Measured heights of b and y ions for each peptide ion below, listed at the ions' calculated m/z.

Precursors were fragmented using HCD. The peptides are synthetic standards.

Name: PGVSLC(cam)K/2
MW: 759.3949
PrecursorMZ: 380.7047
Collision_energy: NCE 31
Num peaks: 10
147.113 24 y1
155.081 53 b2
254.150 13 b3
307.143 60 y2
341.182 9 b4
420.228 14 y3
454.266 4 b5
507.260 45 y4
606.328 20 y5
663.349 100 y6

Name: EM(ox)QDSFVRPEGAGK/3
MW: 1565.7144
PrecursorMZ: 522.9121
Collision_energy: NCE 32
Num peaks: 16
147.113 25 y1
204.134 11 y2
275.171 5 y3
277.085 7 b2
332.193 9 y4
357.698 22 y7^2
407.233 16 y8^2
461.235 4 y5
480.767 25 y9^2
524.283 65 y10^2
558.288 16 y6
581.796 82 y11^2
645.826 100 y12^2
714.389 7 y7
719.343 5 y13^2
813.458 5 y8

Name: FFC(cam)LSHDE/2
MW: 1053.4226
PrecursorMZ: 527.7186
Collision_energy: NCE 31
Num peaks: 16
148.060 2 y1
263.087 5 y2
295.144 22 b2
380.650 10 y6^2
396.679 1 b6^2
400.146 49 y3
454.184 10 y7^2
454.192 10 b7^2
455.175 11 b3
487.178 50 y4
568.259 1 b4
600.262 31 y5
760.293 100 y6
792.350 1 b6
907.361 28 y7
907.377 28 b7

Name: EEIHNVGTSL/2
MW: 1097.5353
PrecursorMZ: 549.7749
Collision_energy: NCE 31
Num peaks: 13
110.071 15 imm H
132.102 58 y1
219.134 100 y2
259.092 10 b2
320.182 5 y3
372.177 3 b3
509.235 21 b4
623.278 37 b5
722.347 37 b6
727.373 4 y7
779.368 26 b7
880.416 14 b8
967.448 7 b9

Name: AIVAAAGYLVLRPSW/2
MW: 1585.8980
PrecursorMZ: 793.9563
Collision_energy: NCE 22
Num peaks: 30
185.128 8 b2
205.097 7 y1
284.197 12 b3
292.129 5 y2
355.234 12 b4
389.182 100 y3
426.271 17 b5
497.308 20 b6
545.283 41 y4
554.330 7 b7
599.869 10 b12^2
616.843 1 y11^2
652.362 1 y12^2
658.367 22 y5
701.896 3 y13^2
717.393 12 b8
757.436 20 y6
758.438 4 y14^2
830.477 12 b9
870.520 18 y7
929.545 14 b10
1033.583 10 y8
1042.630 8 b11
1090.604 29 y9
1161.641 17 y10
1198.731 61 b12
1232.679 8 y11
1303.716 7 y12
1382.815 1 b14
1402.784 1 y13

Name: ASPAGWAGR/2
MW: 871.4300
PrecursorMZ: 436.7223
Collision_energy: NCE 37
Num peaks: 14
159.076 6 b2
175.119 10 y1
232.140 5 y2
245.132 1 y4^2
256.129 2 b3
303.178 13 y3
309.161 1 y6^2
327.166 1 b4
357.688 11 y7^2
489.257 11 y4
546.278 84 y5
617.315 100 y6
714.368 26 y7
801.400 1 y8

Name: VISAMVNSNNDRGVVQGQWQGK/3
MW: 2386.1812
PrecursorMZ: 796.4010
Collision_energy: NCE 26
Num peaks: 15
147.113 6 y1
204.134 6 y2
213.160 22 b2
300.192 7 b3
371.229 8 b4
502.269 6 b5
703.352 7 y6
831.411 10 y7
836.911 11 y15^2
893.933 34 y16^2
935.465 8 b18^2
943.467 31 y17^2
1008.987 15 y18^2
1044.506 20 y19^2
1088.022 100 y20^2

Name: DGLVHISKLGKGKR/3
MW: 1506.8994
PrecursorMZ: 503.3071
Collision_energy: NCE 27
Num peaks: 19
173.056 3 b2
175.119 22 y1
273.180 5 y5^2
286.140 35 b3
329.722 10 y6^2
360.235 9 y3
385.208 7 b4
437.285 19 y8^2
488.330 4 y4
493.827 28 y9^2
522.267 9 b5
545.352 18 y5
562.357 100 y10^2
574.843 7 b11^2
611.891 70 y11^2
635.351 7 b6
667.401 9 b13^2
668.433 4 y12^2
873.563 5 y8

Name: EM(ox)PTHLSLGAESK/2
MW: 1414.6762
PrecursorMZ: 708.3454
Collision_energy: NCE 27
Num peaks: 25
147.113 7 y1
234.145 28 y2
277.085 31 b2
363.187 6 y3
434.225 4 y4
471.256 12 y9^2
475.186 3 b4
491.246 11 y5
521.780 3 y10^2
570.306 100 y11^2
591.777 2 b11^2
604.330 5 y6
612.245 6 b5
643.824 17 y12^2
691.362 26 y7
725.329 7 b6
804.446 21 y8
812.361 3 b7
925.445 4 b8
941.505 19 y9
1042.553 5 y10
1053.503 5 b10
1139.605 80 y11
1182.546 13 b11
1269.578 3 b12